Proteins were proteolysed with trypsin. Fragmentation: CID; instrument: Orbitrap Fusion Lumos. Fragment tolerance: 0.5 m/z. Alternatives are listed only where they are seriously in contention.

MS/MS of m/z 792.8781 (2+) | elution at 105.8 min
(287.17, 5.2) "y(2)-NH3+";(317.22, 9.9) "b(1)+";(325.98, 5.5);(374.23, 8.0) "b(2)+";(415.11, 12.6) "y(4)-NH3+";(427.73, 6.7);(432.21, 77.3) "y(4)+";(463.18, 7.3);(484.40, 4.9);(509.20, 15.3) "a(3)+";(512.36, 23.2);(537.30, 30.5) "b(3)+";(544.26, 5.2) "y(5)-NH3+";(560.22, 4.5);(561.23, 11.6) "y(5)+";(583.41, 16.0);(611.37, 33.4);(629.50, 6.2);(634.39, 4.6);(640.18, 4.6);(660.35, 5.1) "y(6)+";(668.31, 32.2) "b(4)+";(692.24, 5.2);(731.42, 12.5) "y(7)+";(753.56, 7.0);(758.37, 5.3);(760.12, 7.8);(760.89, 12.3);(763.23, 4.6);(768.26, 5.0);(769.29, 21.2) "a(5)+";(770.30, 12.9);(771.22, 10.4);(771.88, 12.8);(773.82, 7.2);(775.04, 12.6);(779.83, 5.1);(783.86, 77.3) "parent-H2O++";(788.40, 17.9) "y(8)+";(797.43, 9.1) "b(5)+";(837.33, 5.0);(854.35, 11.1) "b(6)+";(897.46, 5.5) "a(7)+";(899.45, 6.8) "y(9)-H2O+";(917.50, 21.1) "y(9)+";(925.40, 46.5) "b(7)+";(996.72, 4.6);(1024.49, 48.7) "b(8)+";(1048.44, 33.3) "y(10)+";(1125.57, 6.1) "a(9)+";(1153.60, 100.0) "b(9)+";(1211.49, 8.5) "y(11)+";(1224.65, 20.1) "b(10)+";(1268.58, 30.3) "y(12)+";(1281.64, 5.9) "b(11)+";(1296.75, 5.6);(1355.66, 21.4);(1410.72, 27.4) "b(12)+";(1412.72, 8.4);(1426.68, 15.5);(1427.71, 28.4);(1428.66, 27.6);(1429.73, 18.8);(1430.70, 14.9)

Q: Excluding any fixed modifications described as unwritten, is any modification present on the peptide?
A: Yes, report a TMT 6/10/11-plex tag on the N-terminus.

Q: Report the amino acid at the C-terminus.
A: R = arginine.

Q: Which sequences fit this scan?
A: [TMT6plex]-SGYMEGAVEAGER
Estimated probability: 99%

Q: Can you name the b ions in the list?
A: b1, b2, b3, b4, b5, b6, b7, b8, b9, b10, b11 and b12.

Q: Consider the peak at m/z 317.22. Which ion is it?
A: The peak at m/z 317.22 is the ion b(1)+, which here means the first residue (S), charge 1+.

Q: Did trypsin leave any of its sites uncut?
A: No, none.